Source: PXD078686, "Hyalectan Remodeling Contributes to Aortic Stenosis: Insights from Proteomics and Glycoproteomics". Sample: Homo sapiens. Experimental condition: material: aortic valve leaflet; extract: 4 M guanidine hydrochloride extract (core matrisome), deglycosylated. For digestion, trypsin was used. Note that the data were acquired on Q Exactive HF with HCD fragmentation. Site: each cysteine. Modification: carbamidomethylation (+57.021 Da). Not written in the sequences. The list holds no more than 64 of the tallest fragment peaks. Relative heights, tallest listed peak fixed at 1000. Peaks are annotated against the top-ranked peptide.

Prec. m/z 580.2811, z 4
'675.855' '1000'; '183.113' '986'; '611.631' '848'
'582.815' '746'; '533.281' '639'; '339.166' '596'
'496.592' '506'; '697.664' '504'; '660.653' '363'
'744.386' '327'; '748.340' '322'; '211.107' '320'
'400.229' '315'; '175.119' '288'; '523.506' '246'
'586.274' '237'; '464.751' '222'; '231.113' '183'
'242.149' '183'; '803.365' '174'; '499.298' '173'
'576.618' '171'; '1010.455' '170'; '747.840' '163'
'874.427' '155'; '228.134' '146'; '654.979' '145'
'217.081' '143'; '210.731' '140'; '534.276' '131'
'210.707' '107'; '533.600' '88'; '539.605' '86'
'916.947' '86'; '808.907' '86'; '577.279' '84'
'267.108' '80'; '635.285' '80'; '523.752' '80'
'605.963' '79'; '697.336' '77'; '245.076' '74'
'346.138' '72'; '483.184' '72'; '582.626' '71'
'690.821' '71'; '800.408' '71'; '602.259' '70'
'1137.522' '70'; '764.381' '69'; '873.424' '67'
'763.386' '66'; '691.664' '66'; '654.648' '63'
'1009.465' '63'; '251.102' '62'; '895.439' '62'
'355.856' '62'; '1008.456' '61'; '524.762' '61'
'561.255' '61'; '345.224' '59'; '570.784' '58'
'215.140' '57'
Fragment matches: y1 +R (175.12), y4 +PVQ (499.30), y7++ +SGR (400.23), y8++ +E (464.75), y9++ +H (533.28), y9+++ (355.86), y10++ +V (582.82), y11++ +W (675.86), y12++ +H (744.39), y12+++ (496.59), y13++ +E (808.91), y13+++ (539.61), y14++ +E (873.42), y14+++ (582.63), y15++ +S (916.95), y15+++ (611.63), y16+++ +F (660.65), b2 +[Gln->pyro-Glu]-QV (211.11), b3 +Q (339.17), y9-NH3++ (524.76), a2 (183.11), internal SE (217.08), internal VQ (228.13), internal EH (267.11), internal SEEH (483.18)
Proposed sequence: [Gln->pyro-Glu]-QVQFSEEHWVHESGRPVQR
Confidence: confident
Alternatives: none close
Mods: cyclisation to pyroglutamate on the N-terminus | Error: -1.5 ppm | From protein: Basement membrane-specific heparan sulfate proteoglycan core protein (HSPG2, P98160) | Taxon: Homo sapiens | Observed mass: 2317.095 Da | Residues whose order the peaks leave open: Q1-V2, S13-R15, P16-Q18